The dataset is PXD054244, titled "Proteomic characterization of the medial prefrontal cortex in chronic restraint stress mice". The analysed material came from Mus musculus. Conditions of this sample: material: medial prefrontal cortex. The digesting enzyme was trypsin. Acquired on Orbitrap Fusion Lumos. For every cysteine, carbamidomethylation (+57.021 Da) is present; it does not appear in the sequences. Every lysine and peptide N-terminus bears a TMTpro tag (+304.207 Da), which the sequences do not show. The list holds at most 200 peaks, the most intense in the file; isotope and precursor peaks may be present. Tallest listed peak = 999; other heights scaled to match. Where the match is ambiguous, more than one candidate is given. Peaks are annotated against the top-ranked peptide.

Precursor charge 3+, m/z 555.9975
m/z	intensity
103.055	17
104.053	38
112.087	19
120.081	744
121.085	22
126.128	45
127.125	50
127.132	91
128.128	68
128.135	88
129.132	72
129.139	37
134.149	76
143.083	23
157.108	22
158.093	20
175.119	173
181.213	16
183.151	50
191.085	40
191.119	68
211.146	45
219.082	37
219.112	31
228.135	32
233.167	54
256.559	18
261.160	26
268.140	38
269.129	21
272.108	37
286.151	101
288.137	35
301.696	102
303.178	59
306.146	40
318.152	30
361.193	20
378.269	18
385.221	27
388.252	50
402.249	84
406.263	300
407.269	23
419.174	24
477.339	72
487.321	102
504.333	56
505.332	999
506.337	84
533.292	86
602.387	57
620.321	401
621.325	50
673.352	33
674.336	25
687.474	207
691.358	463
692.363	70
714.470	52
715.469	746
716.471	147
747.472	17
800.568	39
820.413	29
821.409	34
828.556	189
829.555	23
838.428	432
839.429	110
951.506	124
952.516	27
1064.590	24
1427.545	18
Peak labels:
y1: 175.119
y2: 303.178
y3: 402.249
y4: 533.292
y5: 620.321
y6: 691.358
y7: 838.428
y8: 951.506
y9: 1064.590
b1: 406.263
b2: 505.332
b3: 602.387
b4: 715.469
b5: 828.556
y1-H2O: 157.108
y1-NH3: 158.093
y2-NH3: 286.151
y3-NH3: 385.221
y6-H2O: 673.352
y6-NH3: 674.336
y7-H2O: 820.413
b2-H2O: 487.321
a1: 378.269
a2: 477.339
a4: 687.474
int. PL-CO: 183.151
int. SM-CO: 191.085
int. FA-CO: 191.119
int. PL: 211.146
int. SM: 219.082
int. FA: 219.112
int. VQ: 228.135
int. LF-CO: 233.167
int. LF: 261.160
int. FAS-H2O: 288.137
int. FAS: 306.146
int. SMV: 318.152
immonium M: 104.053
immonium R-NH3: 112.087
immonium F: 120.081
reporter ion: 126.128
reporter ion: 127.125
reporter ion: 127.132
reporter ion: 128.128
reporter ion: 128.135
reporter ion: 129.132
reporter ion: 129.139
reporter ion: 134.149
immonium F+i: 121.085
b1+i: 407.269
b2+i: 506.337
y5+i: 621.325
y6+i: 692.363
b4+i: 716.471
b5+i: 829.555
y7+i: 839.429
y8+i: 952.516
Match: TVPLLFASMVQR
How sure: secure
Also possible: none close
Calculated mass: 1664.9608 Da
Explained intensity: 92%
Bonds covered: 11 of 11
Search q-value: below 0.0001
Protein match: Long-chain fatty acid transport protein 4 (Slc27a4, Q91VE0)
Neutral mass: 1664.971 Da